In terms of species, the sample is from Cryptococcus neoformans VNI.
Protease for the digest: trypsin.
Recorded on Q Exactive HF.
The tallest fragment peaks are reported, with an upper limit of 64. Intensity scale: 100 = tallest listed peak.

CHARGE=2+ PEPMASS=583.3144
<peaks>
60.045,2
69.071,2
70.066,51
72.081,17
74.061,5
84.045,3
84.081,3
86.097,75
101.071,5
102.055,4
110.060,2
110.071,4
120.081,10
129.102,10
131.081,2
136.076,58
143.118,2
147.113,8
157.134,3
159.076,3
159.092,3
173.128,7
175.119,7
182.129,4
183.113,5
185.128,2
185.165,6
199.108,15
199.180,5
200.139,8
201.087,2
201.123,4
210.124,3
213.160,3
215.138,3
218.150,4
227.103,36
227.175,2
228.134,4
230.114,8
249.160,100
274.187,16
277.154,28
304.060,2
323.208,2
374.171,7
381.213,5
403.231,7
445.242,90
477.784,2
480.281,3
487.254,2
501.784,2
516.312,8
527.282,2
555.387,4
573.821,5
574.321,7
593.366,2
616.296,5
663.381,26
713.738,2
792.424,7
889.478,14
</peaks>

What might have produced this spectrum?
YLPEFLEVR (near certain)

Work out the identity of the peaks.
ion	m/z
y1	175.119
y2	274.187
y3	403.231
y4	516.312
y5	663.381
y6	792.424
y7	889.478
y7^2	445.242
y8^2	501.784
b2	277.154
a2	249.160
int. PE-CO	199.108
int. PE	227.103
int. PEF	374.171
int. LPEF	487.254
int. PEFLE	616.296
Imm-P	70.066
Imm-V	72.081
Imm-E-H2O	84.045
Imm-L/I	86.097
Imm-E	102.055
Imm-F	120.081
Imm-Y	136.076

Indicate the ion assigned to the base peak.
The m/z 249.160 peak is a2, meaning the first 2 residues (YL), charge 1+, minus CO.